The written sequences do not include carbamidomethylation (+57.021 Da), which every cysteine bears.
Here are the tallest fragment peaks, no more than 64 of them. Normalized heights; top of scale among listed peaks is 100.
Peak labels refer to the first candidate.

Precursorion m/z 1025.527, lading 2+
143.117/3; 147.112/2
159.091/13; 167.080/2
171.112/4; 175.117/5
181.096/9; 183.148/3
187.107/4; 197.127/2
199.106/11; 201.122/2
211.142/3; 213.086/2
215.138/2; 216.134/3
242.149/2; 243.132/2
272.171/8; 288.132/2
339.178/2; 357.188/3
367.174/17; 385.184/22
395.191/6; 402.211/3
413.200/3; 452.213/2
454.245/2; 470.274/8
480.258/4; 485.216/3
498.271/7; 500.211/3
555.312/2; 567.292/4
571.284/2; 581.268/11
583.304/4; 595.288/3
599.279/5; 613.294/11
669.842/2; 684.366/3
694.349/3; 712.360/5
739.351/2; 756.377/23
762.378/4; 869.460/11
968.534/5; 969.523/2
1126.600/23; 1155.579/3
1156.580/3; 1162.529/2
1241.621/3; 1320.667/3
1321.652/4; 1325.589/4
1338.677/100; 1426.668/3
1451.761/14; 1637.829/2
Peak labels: 159.091 is imm. W; 171.112 is int PT-CO; 175.117 is y_1; 181.096 is int PT-H2O; 183.148 is int LP-CO; 187.107 is a_2; 197.127 is int VP; 199.106 is int PT; 201.122 is int TV; 211.142 is int LP; 213.086 is int PD; 272.171 is y_2; 288.132 is int TW; 367.174 is int PTW-H2O; 385.184 is int PTW; 395.191 is b_4-H2O; 413.200 is b_4; 485.216 is int LPCN; 498.271 is int PTWL; 571.284 is a_5; 581.268 is b_5-H2O; 583.304 is int PDGTVL; 599.279 is b_5; 669.842 is y_12(2+); 684.366 is a_6; 694.349 is b_6-H2O; 712.360 is b_6; 739.351 is y_6-NH3; 756.377 is y_6; 869.460 is y_7; 968.534 is y_8; 1126.600 is y_10; 1241.621 is y_11; 1320.667 is y_12-H2O; 1321.652 is y_12-NH3; 1338.677 is y_12; 1451.761 is y_13; 1637.829 is y_14
Sequence: DVPTWLPDGTVLPCNLPR, 99%
PTMs: only the fixed ones; Theoretical neutral mass: 2049.0353 Da; Explained intensity: 81%; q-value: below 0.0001; Observed mass: 2049.039 Da

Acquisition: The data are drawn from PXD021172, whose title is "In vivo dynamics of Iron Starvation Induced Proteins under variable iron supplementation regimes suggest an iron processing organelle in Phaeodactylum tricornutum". Sample: Phaeodactylum tricornutum. The sample: material: cells. Protease: trypsin. Analysis was carried out on Q Exactive Plus.